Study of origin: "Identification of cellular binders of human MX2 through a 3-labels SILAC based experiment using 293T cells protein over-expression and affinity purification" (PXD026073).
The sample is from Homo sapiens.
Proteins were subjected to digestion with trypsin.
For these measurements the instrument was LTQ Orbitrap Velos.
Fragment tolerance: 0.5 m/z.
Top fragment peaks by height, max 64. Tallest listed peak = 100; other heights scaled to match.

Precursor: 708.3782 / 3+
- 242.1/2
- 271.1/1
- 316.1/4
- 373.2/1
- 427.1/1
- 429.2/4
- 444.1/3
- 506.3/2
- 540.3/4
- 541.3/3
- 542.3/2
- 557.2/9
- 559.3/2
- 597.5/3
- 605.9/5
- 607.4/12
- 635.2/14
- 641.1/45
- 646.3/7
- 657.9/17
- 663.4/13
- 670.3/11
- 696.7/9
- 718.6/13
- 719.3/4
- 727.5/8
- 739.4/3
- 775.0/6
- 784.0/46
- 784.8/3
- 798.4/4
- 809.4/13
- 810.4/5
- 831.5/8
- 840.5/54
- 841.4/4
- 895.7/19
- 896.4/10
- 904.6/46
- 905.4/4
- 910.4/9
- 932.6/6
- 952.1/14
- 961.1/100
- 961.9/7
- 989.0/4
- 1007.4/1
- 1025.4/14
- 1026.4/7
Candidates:
- AMLQLLQDK[Carbamidomethyl]DTYSWLLK - 0.65
- AMLQLLQDKD[Carbamidomethyl]TYSWLLK - 0.05
Fragment ions under the best match: 242.1 y2-H2O; 316.1 b3; 373.2 y3; 444.1 b4; 540.3 b5-NH3; 557.2 b5; 559.3 y4; 605.9 y9²⁺; 607.4 b10²⁺; 641.1 y15³⁺; 646.3 y5; 657.9 b11²⁺; 663.4 y10²⁺; 670.3 b6; 727.5 y11²⁺; 739.4 b12²⁺; 784.0 y12²⁺; 798.4 b7; 809.4 y6; 810.4 y6 13C; 840.5 y13²⁺; 896.4 b8-NH3 or y14-NH3²⁺; 904.6 y14²⁺; 910.4 y7; 932.6 b15²⁺; 952.1 y15-H2O²⁺; 961.1 y15²⁺; 989.0 b16²⁺; 1025.4 y8